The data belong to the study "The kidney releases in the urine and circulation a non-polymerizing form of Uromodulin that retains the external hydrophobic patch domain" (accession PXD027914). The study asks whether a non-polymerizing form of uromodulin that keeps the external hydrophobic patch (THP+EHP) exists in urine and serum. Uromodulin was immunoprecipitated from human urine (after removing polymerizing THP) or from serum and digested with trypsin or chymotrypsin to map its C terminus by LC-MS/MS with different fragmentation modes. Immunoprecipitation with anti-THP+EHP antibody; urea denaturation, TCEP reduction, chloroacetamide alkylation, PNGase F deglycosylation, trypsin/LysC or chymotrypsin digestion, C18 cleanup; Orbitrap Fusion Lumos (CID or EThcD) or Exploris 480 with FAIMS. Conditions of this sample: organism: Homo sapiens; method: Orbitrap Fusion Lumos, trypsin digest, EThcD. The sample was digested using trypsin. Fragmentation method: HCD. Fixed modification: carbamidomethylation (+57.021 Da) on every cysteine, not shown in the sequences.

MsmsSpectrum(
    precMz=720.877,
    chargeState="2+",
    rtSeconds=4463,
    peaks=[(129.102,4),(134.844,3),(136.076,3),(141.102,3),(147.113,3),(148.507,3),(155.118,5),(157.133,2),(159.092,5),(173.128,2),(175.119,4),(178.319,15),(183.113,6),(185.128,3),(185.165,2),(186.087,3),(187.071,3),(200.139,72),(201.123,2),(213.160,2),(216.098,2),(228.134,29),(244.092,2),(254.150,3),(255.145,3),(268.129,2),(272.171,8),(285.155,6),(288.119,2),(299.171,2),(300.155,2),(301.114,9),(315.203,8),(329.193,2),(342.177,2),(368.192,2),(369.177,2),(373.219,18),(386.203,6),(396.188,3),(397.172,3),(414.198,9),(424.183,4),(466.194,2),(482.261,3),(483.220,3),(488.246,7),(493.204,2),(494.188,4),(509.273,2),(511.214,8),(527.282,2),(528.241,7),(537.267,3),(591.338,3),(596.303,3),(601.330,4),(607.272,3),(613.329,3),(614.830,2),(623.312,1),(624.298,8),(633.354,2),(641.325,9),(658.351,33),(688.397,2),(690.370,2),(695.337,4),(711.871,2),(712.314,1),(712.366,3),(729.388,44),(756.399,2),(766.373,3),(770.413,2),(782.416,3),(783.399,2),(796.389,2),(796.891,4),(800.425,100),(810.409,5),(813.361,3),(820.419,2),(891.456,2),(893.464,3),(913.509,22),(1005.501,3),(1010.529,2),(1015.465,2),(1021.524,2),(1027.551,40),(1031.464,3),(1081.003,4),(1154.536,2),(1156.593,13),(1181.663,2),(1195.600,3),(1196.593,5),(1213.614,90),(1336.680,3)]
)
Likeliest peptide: NIGENIAAGLDTPR
Confidence: near certain
PTMs: none | Formula: C60H101N19O22 | Share of listed intensity explained: 79% | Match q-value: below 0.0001 | Observed mass: 1439.739 Da
Peak assignments:
157.133: IA-CO internal
175.119: y1
185.128: IA internal
187.071: GE internal
200.139: a2
216.098: EN-CO internal
228.134: b2
244.092: EN internal
255.145: y2-NH3
268.129: b3-NH3
272.171: y2
285.155: b3
299.171: NIA internal
300.155: IGE internal
301.114: GEN internal
373.219: y3
386.203: a4
396.188: b4-H2O
397.172: b4-NH3
414.198: b4
488.246: y4
511.214: b5-NH3
528.241: b5
601.330: y5
613.329: a6
623.312: b6-H2O
624.298: b6-NH3
641.325: b6
658.351: y6
695.337: b7-NH3
711.871: precursor-H2O(2+)
712.366: b7
729.388: y7
766.373: b8-NH3
782.416: y8-H2O
783.399: b8
800.425: y8
913.509: y9
1010.529: y10-NH3
1027.551: y10
1156.593: y11
1195.600: y12-H2O
1196.593: y12-NH3
1213.614: y12